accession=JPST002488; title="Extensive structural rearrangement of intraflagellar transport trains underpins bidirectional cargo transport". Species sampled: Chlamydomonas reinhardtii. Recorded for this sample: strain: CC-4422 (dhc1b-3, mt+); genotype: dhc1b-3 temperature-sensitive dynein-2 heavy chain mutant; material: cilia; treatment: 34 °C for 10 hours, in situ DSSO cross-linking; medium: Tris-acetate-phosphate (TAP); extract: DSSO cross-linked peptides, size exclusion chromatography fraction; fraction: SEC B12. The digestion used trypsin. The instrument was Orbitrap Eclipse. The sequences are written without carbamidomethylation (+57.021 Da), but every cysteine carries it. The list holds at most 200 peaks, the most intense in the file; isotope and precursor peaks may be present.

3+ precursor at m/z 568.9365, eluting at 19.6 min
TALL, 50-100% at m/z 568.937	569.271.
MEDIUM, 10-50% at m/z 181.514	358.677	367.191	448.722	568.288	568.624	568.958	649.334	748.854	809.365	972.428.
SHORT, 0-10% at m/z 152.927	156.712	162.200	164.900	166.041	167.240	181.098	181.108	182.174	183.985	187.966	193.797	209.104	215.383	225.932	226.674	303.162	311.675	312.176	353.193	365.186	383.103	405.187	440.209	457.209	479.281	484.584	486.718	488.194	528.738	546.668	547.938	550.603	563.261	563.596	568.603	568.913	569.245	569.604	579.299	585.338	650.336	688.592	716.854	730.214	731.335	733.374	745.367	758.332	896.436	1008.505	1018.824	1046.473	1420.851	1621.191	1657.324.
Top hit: AHKGGGPQYCANVAM(ox)K (90%)
Mods: oxidation on M15
Molecular formula: C71H113N23O22S2
Precursor mass error: +0.3 ppm
Bonds covered: 6 of 15
From protein: Argonaute-like protein (CHLRE_16g689647v5, A0A2K3CW87)
Precursor neutral mass: 1703.788 Da
Stretches of unproven order: A1-H2, K3-P7, A11-V13, A14-K16
Peak identities:
- a2, 181.108
- b2, 209.104
- b7++, 303.162
- b8-NH3++, 358.677
- y3, 365.186
- b8++, 367.191
- y7++, 405.187
- b9-NH3++, 440.209
- b9++, 448.722
- y8++, 486.718
- b10++, 528.738
- p-NH3+++, 563.261
- p-NH3+++ isotope, 563.596
- p+++, 568.937
- p+++ isotope, 569.271
- p+++ 2nd isotope, 569.604
- y6-CH4SO, 585.338
- y6, 649.334
- y6 isotope, 650.336
- y14-CH4SO++, 716.854
- b8, 733.374
- y7-CH4SO, 745.367
- y14++, 748.854
- y7, 809.365
- b9, 896.436
- y8, 972.428